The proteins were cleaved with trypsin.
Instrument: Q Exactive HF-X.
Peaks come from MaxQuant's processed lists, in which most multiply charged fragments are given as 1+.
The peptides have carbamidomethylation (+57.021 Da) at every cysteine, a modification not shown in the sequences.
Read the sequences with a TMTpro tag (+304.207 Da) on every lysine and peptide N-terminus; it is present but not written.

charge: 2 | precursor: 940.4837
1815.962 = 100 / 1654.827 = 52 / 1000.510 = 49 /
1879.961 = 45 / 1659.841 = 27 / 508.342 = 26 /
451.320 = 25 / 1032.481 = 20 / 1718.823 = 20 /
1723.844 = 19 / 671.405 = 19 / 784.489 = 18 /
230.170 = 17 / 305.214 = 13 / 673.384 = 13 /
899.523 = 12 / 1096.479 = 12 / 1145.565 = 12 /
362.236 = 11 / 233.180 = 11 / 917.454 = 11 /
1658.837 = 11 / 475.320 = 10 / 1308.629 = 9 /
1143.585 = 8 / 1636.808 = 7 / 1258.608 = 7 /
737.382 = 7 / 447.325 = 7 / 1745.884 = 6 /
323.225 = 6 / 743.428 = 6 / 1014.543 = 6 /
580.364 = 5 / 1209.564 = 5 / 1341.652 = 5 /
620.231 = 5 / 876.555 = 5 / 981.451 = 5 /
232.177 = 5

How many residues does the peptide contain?
The peptide is 11 residues long.

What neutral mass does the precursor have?
Mass (neutral) 1878.953 Da, computed as (m/z − 1.00728) × 2.

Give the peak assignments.
451.32 y1, 508.34 y2, 671.41 y3, 784.49 y4, 899.52 y5, 1014.54 y6, 1143.59 y7, 1258.61 y8, 362.24 b1, 475.32 b2, 737.38 b4, 981.45 b6, 1096.48 b7, 1209.56 b8, 1341.65 y9-64, 673.38 b4-64, 917.45 b6-64, 1032.48 b7-64, 1145.57 b8-64, 1308.63 b9-64, 447.33 a2, 1879.96 precursor, 305.21 tag ion

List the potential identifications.
1. GLM[+15.9949]DEDDLYGK (99%)

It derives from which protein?
Junction plakoglobin isoform X1 (JUP, A0A9F5IMR3), residues 41 to 51.